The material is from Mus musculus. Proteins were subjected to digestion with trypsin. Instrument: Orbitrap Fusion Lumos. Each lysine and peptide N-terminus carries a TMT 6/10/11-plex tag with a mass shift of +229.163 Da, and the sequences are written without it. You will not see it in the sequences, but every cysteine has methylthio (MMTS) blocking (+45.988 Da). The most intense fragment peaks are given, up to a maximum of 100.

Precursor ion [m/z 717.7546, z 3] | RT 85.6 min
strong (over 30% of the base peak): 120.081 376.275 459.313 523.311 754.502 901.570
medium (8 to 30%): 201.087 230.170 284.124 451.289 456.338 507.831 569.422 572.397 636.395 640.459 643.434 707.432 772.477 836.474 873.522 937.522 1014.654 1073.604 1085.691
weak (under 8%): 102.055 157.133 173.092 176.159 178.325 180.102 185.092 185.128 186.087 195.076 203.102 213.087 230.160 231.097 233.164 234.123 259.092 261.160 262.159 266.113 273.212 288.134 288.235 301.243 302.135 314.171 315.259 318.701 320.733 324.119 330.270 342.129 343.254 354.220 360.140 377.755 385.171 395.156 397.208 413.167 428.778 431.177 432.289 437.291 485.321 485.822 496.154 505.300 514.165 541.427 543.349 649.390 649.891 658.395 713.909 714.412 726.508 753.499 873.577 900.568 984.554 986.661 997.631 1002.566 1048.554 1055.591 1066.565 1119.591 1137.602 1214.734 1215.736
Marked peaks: 376.28: y(1); 523.31: y(2); 262.16: y(2)^2; 636.40: y(3); 318.70: y(3)^2; 707.43: y(4); 354.22: y(4)^2; 836.47: y(5); 937.52: y(6); 1066.57: y(7); 1137.60: y(8); 343.25: b(1); 456.34: b(2); 569.42: b(3); 640.46: b(4); 754.50: b(5); 901.57: b(6); 1014.65: b(7); 1085.69: b(8); 1214.73: b(9); 459.31: y(2)-CH4SO; 505.30: y(2)-H2O; 230.16: y(2)-CH4SO^2; 572.40: y(3)-CH4SO; 643.43: y(4)-CH4SO; 772.48: y(5)-CH4SO; 873.52: y(6)-CH4SO; 1002.57: y(7)-CH4SO; 1048.55: y(7)-H2O; 1073.60: y(8)-CH4SO; 1119.59: y(8)-H2O; 997.63: b(7)-NH3; 315.26: a(1); 541.43: a(3); 726.51: a(5); 873.58: a(6); 986.66: a(7); 157.13: LA-CO internal; 173.09: AQ(+0.98)-CO internal; 185.13: LA internal; 186.09: AN internal; 201.09: AQ(+0.98) internal; 203.10: Q(+0.98)T-CO internal; 213.09: Q(+0.98)T-H2O internal; 231.10: Q(+0.98)T internal; 233.16: FL-CO internal; 261.16: FL internal; 284.12: AQ(+0.98)T-H2O internal; 302.14: AQ(+0.98)T internal; 314.17: LAQ(+0.98) internal; 342.13: Q(+0.98)TE-H2O internal; 360.14: Q(+0.98)TE internal; 431.18: AQ(+0.98)TE internal; 102.06: immonium E; 120.08: immonium F; 230.17: cleaved tag; 1215.74: b(9) M+1
Interpretation: ILLANFLAQ(+0.98)TEALM(+15.99)K
Probability: 0.99
Lower-ranked matches: none close
Modified residues: deamidation on Q9 and oxidation on M14; Monoisotopic mass: 2150.2427 Da; Explained intensity: 86%; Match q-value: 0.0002